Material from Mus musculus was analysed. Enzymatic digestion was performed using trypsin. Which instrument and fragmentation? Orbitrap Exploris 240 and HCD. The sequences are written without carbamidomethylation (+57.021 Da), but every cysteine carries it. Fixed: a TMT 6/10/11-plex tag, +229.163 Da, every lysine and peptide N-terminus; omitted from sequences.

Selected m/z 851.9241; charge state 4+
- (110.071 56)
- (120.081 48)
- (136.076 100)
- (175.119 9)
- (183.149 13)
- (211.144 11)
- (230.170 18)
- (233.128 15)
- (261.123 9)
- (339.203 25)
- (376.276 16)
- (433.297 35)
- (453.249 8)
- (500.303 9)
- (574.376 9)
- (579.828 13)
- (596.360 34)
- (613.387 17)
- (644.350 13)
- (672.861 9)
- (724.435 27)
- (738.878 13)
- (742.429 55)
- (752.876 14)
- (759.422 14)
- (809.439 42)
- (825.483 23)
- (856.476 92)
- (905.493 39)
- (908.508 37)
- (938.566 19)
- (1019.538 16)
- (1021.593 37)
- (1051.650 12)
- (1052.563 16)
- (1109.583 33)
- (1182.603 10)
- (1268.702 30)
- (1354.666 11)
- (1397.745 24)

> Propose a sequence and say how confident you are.
- VGNIEYFGMGGYYGFPLQYYPYYGK, probability 99%

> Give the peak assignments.
y(1) at 376.28; y(2) at 433.30; y(3) at 596.36; y(4) at 759.42; y(5) at 856.48; y(6) at 1019.54; y(7) at 1182.60; b(3) at 500.30; b(4) at 613.39; b(5) at 742.43; b(6) at 905.49; b(7) at 1052.56; b(8) at 1109.58; b(11) at 1354.67; int. PL-CO at 183.15; int. PL at 211.14; int. YP-CO at 233.13; int. YP at 261.12; int. PLQ at 339.20; immonium F at 120.08; immonium Y at 136.08; whole tag at 230.17
Likely also present: AFVFDVLHEGCLITPPELLR (3+, m/z 852.47): y(1) at 175.12; y(6) at 724.44; b(5) at 809.44; y(7) at 825.48; b(6) at 908.51; y(8) at 938.57; b(7) at 1021.59; y(9) at 1051.65; y(11) at 1268.70; y(12) at 1397.75